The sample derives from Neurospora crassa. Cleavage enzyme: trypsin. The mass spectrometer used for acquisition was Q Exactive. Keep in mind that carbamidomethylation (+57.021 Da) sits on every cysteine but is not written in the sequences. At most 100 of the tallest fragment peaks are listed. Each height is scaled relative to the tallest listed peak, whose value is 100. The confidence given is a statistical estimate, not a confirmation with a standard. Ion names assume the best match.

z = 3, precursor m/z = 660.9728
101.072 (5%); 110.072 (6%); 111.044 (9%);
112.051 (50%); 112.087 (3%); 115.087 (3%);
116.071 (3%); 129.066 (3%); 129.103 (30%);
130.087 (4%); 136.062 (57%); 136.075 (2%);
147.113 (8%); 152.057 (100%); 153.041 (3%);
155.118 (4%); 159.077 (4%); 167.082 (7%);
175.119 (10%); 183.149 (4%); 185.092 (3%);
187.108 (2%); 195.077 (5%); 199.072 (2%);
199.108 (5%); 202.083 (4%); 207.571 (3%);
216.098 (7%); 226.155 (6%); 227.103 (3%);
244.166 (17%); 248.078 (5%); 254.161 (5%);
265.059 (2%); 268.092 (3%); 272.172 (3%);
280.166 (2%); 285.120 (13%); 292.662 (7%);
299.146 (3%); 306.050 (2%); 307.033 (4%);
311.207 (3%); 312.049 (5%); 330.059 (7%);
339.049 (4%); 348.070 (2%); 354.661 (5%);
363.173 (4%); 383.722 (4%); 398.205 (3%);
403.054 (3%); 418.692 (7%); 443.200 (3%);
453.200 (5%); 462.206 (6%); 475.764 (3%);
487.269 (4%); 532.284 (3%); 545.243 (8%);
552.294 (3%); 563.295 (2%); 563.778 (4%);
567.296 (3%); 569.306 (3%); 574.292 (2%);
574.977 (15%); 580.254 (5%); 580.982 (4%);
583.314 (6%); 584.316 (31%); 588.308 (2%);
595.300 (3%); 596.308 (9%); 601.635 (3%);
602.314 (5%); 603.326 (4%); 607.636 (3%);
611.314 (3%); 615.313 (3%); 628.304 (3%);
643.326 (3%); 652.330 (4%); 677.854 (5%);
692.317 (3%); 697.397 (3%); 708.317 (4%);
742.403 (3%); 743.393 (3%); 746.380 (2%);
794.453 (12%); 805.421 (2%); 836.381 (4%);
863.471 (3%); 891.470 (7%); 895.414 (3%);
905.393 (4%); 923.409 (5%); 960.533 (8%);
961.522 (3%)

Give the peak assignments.
175.119: y1, 272.172: y2, 584.316: y6, 292.662: y6^2+, 697.397: y7, 794.453: y8, 443.200: b5, 580.254: b6, 708.317: b7, 354.661: b7^2+, 836.381: b8, 418.692: b8^2+, 923.409: b9, 462.206: b9^2+, 254.161: y2-H2O, 863.471: y9-H3PO4, 960.533: y10-H3PO4, 588.308: y12-H3PO4^2+, 905.393: b9-H2O, 453.200: b9-H2O^2+, 545.243: b11-H3PO4^2+, 895.414: a9, 216.098: internal-SAG, 101.072: Q immonium, 110.072: H immonium, 112.087: R-NH3 immonium

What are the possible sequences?
1. GGGDRHQQSPS[Phospho]PLPSAGPR, high, 98%

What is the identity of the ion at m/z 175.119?
m/z 175.119, ion y1, the last residue (R), charge 1+.

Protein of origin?
Anucleate primary sterigmata protein B (NCU17239, V5IMM0), residues 1503 to 1521.